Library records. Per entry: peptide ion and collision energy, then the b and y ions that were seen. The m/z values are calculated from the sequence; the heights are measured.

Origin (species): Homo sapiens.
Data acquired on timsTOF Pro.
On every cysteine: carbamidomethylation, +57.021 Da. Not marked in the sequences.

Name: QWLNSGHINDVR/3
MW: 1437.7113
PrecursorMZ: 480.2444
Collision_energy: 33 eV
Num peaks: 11
274.1874 100 y2
389.2143 56 y3
503.2572 66 y4
506.2520 81 y9^2
616.3413 70 y5
629.3042 61 b5
753.4002 35 y6
810.4217 65 y7
897.4537 24 y8
1011.4966 42 y9
1124.5807 57 y10

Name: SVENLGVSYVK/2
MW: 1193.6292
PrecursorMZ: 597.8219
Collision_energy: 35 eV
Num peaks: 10
409.2445 82 y3
430.1932 100 b4
496.2766 52 y4
543.2773 80 b5
595.3450 72 y5
600.2988 77 b6
652.3665 65 y6
765.4505 83 y7
879.4935 58 y8
1008.5360 48 y9

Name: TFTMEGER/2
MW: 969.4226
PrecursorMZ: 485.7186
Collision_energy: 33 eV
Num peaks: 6
350.1711 71 b3
361.1830 30 y3
490.2256 100 y4
621.2661 35 y5
722.3138 85 y6
869.3822 44 y7

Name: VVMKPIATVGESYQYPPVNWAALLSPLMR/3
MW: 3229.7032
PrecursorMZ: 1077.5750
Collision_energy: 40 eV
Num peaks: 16
516.2963 59 y4
603.3283 75 y5
668.4164 46 b6
716.4124 34 y6
739.4535 7 b7
752.3974 79 b14^2
782.9371 93 y14^2
833.9291 64 b15^2
864.4687 48 y15^2
882.4554 100 b16^2
971.5707 82 y9
980.5161 23 b18^2
1037.5375 83 b19^2
1130.5771 9 b20^2
1201.6143 82 b22^2
1314.6984 56 b24^2

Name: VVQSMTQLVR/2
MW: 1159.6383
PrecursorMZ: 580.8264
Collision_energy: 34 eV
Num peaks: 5
387.2714 31 y3
616.3777 100 y5
747.4182 71 y6
834.4502 91 y7
962.5088 41 y8

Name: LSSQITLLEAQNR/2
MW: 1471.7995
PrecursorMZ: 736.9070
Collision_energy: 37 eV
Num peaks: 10
417.2205 50 y3
488.2576 29 y4
617.3002 100 y5
630.3457 41 b6
730.3842 45 y6
743.4298 18 b7
843.4683 25 y7
944.5160 39 y8
1057.6000 74 y9
1272.6907 20 y11

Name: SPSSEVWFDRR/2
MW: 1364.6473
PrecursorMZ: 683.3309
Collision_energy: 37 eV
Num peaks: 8
331.2201 58 y2
488.1987 100 b5
587.2672 45 b6
593.3154 60 y4
773.3464 53 b7
779.3947 53 y5
878.4631 33 y6
1035.4418 82 b9

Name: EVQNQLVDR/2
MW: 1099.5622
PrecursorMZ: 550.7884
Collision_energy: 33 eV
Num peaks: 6
290.1459 49 y2
389.2143 67 y3
502.2984 72 y4
630.3569 44 y5
744.3999 88 y6
872.4584 100 y7

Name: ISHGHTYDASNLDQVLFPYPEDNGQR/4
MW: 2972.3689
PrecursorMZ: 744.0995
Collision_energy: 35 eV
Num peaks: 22
474.2419 36 y4
491.7225 46 b9^2
532.2626 49 b5
538.2438 100 y9^2
589.2689 89 y5
592.2599 84 b11^2
611.7780 59 y10^2
633.3104 41 b6
648.8020 49 b12^2
706.3155 77 b13^2
718.3115 46 y6
770.3448 99 b14^2
815.3642 82 y7
819.8790 60 b15^2
876.4210 58 b16^2
911.4006 37 b8
978.4276 75 y8
982.4377 49 b9
1069.4697 29 b10
1075.4803 40 y9
1183.5127 44 b11
1222.5487 32 y10

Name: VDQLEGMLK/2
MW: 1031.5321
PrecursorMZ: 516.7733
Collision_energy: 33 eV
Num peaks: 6
448.2588 63 y4
577.3014 79 y5
585.2878 76 b5
690.3855 82 y6
818.4440 100 y7
933.4710 96 y8

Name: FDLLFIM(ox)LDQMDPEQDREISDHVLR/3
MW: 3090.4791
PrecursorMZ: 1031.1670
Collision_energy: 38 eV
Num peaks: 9
489.2708 77 b4
524.3303 100 y4
620.3256 8 y10^2
636.3392 96 b5
749.4232 47 b6
854.9161 97 y14^2
1172.0388 51 y19^2
1302.1151 67 y21^2
1358.6571 65 y22^2

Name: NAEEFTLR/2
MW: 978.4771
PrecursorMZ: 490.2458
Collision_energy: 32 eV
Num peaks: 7
288.2030 62 y2
389.2507 70 y3
536.3191 53 y4
665.3617 100 y5
794.4043 79 y6
805.3727 31 b7
865.4414 22 y7